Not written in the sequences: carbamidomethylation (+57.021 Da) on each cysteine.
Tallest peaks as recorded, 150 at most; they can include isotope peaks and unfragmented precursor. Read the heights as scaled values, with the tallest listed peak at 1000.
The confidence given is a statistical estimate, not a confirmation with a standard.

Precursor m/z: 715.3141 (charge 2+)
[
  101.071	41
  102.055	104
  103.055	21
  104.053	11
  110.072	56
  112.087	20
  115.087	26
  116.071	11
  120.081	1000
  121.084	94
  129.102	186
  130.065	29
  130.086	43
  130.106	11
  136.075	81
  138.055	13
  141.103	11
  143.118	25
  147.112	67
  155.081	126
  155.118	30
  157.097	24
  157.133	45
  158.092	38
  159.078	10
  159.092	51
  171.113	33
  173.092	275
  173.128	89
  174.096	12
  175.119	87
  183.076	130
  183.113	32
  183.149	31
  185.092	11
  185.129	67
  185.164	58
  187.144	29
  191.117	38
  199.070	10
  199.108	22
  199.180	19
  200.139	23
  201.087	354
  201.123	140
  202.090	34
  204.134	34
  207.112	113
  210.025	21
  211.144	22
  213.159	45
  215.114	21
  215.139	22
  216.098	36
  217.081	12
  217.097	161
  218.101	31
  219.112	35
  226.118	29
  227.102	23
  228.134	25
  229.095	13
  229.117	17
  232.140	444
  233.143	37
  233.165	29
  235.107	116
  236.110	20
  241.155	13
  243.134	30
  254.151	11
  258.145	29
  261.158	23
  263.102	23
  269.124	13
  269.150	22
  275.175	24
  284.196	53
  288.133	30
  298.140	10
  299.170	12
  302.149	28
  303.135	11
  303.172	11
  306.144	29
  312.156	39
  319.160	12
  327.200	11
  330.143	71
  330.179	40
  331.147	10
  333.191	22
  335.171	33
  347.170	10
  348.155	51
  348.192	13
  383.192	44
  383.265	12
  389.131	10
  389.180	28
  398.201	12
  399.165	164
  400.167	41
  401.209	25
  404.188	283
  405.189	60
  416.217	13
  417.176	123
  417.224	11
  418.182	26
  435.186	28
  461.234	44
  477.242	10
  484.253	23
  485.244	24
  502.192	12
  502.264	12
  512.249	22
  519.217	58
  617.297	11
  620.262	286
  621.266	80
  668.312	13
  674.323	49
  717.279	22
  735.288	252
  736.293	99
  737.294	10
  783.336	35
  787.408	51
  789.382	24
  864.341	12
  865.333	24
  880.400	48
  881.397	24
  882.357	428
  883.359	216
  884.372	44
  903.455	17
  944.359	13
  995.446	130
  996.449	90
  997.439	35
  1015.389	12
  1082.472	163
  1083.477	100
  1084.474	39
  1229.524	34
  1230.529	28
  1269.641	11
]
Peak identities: {"102.055": "a1", "112.087": "immonium R-NH3", "120.081": "immonium F", "121.084": "immonium F iso1", "158.092": "y1-NH3", "173.092": "a2", "173.128": "int(SL-CO)", "174.096": "a2 iso1", "175.119": "y1", "183.076": "b2-H2O", "183.113": "int(SL-H2O)", "191.117": "int(AF-CO)", "199.070": "int(DT-H2O)", "201.087": "b2", "201.123": "int(SL)", "202.090": "b2 iso1", "207.112": "int(FS-CO)", "215.114": "y2-NH3", "217.081": "int(DT)", "217.097": "int(FS-H2O)", "218.101": "int(FS-H2O) iso1", "219.112": "int(AF)", "232.140": "y2", "233.143": "y2 iso1", "233.165": "int(LF-CO)", "235.107": "int(FS)", "236.110": "int(FS) iso1", "261.158": "int(LF)", "263.102": "int(FD)", "288.133": "int(AFS-H2O)", "306.144": "int(AFS)", "330.143": "b3-H2O", "330.179": "int(FSL-H2O)", "331.147": "b3-H2O iso1", "347.170": "y3", "348.155": "b3", "348.192": "int(FSL)", "389.131": "int(DTDG)", "404.188": "y4", "405.189": "y4 iso1", "417.176": "b4-H2O", "418.182": "b4-H2O iso1", "435.186": "b4", "502.192": "y5-NH3", "519.217": "y5", "620.262": "y6", "621.266": "y6 iso1", "717.279": "y7-H2O", "735.288": "y7", "736.293": "y7 iso1", "737.294": "y7 iso2", "864.341": "y8-H2O", "865.333": "y8-NH3", "882.357": "y8", "883.359": "y8 iso1", "995.446": "y9", "996.449": "y9 iso1", "1082.472": "y10", "1083.477": "y10 iso1", "1084.474": "y10 iso2"}
ID: EAFSLFDTDGDGR, 0.99
Modified residues: none; Mass error: -1.5 ppm; Cleavages seen: 11 of 12; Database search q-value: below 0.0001; Neutral mass: 1428.614 Da; Residues whose order the peaks leave open: E1-A2

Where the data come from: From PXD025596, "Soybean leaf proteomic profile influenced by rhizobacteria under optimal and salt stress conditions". The sample was sourced from Glycine max. Sample details: material: leaf; setting: growth chamber, vermiculite; time: 28 days after planting. The digest was prepared with trypsin. The mass spectrometer used for acquisition was Q Exactive HF.